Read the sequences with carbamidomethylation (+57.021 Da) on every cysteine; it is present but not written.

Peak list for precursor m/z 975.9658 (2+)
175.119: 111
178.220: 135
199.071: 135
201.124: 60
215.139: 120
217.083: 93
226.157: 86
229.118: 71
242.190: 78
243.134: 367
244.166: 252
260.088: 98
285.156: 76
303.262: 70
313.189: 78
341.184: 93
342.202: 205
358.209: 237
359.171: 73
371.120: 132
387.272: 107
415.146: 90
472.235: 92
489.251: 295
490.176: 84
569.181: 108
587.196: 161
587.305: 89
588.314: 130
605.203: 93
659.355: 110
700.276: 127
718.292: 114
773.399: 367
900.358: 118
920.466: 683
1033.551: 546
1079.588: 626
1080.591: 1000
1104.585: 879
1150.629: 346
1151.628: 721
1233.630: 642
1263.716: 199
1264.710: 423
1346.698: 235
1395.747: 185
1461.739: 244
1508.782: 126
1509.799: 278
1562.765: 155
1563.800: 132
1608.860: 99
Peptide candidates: {"GDSETDLEALFNAVMNPK": 0.90}
Elemental formula: C83H131N21O31S; Calculated monoisotopic mass: 1949.9041 Da; Precursor error: +6.7 ppm; Backbone bonds with an ion: 13 of 17; From protein: Transcriptional coactivator YAP1 (YAP1, P46937); Location: 59-76; Protein's organism: Homo sapiens; Precursor neutral mass: 1949.917 Da
Peak labels: 244.166 -> y2, 358.209 -> y3, 489.251 -> y4, 588.314 -> y5, 659.355 -> y6, 773.399 -> y7, 920.466 -> y8, 1033.551 -> y9, 1104.585 -> y10, 1233.630 -> y11, 1461.739 -> y13, 260.088 -> b3, 490.176 -> b5, 605.203 -> b6, 718.292 -> b7, 226.157 -> y2-H2O, 341.184 -> y3-NH3, 371.120 -> b4-H2O, 587.196 -> b6-H2O, 700.276 -> b7-H2O, 900.358 -> b9-H2O, 199.071 -> int SE-H2O, 201.124 -> int DL-CO, 215.139 -> int LE-CO, 217.083 -> int SE, 229.118 -> int DL, 243.134 -> int LE, 285.156 -> int NAV

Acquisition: The sample comes from Homo sapiens. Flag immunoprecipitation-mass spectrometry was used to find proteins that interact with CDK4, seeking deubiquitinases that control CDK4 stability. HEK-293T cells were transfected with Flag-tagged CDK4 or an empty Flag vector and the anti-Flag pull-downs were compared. Peptides were produced with trypsin as the protease. Acquired on Orbitrap Fusion Lumos with HCD.